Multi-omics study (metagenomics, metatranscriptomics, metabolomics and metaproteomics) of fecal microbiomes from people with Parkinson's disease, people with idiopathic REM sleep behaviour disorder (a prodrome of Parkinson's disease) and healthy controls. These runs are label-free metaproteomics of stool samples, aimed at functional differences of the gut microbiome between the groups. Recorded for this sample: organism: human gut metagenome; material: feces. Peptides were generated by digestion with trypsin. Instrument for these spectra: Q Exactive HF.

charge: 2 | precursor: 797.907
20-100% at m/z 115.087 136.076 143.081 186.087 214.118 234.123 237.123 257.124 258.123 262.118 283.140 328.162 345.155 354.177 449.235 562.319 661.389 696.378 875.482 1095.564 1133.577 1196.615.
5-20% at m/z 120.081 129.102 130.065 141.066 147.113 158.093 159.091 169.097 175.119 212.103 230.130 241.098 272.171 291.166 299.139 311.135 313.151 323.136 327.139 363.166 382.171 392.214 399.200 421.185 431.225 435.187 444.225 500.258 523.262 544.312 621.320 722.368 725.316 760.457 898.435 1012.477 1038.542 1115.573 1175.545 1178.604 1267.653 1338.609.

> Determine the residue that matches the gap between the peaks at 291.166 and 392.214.
Gap 101.048: threonine (T), residue mass 101.048.

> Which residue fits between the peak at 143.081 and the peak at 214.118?
The gap is 71.037, which matches alanine (A), residue mass 71.037.

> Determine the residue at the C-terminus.
K (lysine).

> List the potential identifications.
AAANATGYDVVLGTGSK
Reliability: confident, 99%

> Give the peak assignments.
115.087 is a2, 129.102 is y1-H2O, 136.076 is imm. Y, 143.081 is b2, 147.113 is y1, 158.093 is internal AN-CO, 186.087 is internal AN, 214.118 is b3, 257.124 is internal AAN, 291.166 is y3, 311.135 is b4-NH3, 328.162 is b4, 382.171 is b5-NH3, 392.214 is y4, 399.200 is b5, 431.225 is y5-H2O, 435.187 is internal GYDV, 449.235 is y5, 544.312 is y6-H2O, 562.319 is y6, 661.389 is y7, 760.457 is y8, 875.482 is y9, 1038.542 is y10, 1095.564 is y11, 1178.604 is y12-H2O, 1196.615 is y12, 1267.653 is y13
Probably co-isolated: WAYYNSDPVNNPR [z=2] - 175.119 is y1, 258.123 is b2, 272.171 is y2, 421.185 is b3, 500.258 is y4, 696.378 is y6, 898.435 is y8, 1012.477 is y9, 1175.545 is y10, 1338.609 is y11